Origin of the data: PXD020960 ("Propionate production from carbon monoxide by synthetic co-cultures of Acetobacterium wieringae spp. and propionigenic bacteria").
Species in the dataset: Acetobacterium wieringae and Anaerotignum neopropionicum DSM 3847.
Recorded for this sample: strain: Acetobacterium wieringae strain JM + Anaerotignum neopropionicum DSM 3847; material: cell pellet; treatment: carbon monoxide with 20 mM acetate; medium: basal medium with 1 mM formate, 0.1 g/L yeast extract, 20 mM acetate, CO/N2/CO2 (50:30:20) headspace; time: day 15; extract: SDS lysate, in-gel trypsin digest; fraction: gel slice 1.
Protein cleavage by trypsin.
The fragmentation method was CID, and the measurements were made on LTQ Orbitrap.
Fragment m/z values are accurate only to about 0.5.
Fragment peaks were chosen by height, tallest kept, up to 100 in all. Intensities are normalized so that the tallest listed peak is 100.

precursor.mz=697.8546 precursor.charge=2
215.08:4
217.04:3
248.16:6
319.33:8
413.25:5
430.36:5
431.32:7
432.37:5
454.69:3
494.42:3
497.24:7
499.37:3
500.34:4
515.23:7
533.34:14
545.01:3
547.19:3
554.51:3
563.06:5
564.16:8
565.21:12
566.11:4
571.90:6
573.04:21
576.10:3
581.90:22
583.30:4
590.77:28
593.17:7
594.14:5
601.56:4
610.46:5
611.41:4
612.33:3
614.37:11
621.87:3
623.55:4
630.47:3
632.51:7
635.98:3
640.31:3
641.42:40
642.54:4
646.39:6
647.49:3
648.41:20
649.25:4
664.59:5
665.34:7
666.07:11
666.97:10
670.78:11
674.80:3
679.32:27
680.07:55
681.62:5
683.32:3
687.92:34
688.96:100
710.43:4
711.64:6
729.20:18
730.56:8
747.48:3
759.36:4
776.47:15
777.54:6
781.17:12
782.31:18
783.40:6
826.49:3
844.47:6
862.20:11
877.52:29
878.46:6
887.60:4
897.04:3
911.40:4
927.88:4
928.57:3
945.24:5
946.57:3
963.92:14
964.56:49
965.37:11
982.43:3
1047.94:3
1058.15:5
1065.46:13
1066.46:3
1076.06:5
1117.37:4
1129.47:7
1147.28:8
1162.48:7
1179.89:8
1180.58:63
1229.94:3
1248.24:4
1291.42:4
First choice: LTN[Deamidated]TSTQDTLATK 0.99
Calculated mass: 1393.6937 Da
Precursor mass error: +0.7 ppm
Explained intensity: 47%
From protein: Elongation factor G (fusA_1, A0A136WF04)
Measured neutral mass: 1393.695 Da
Residues the ladder does not order: T12-K13
Fragment ions:
248.16  y2
319.33  y3
432.37  y4
533.34  y5
648.41  y6
776.47  y7
877.52  y8
964.56  y9
1065.46  y10
1180.58  y11
590.77  y11(2+)
641.42  y12(2+)
431.32  b4
747.48  b7
630.47  y6-18
581.90  y11-18(2+)
413.25  b4-18
500.34  b5-18
844.47  b8-18
688.96  prec-18(2+)
649.25  y6 13C
777.54  y7 13C
878.46  y8 13C
965.37  y9 13C
1066.46  y10 13C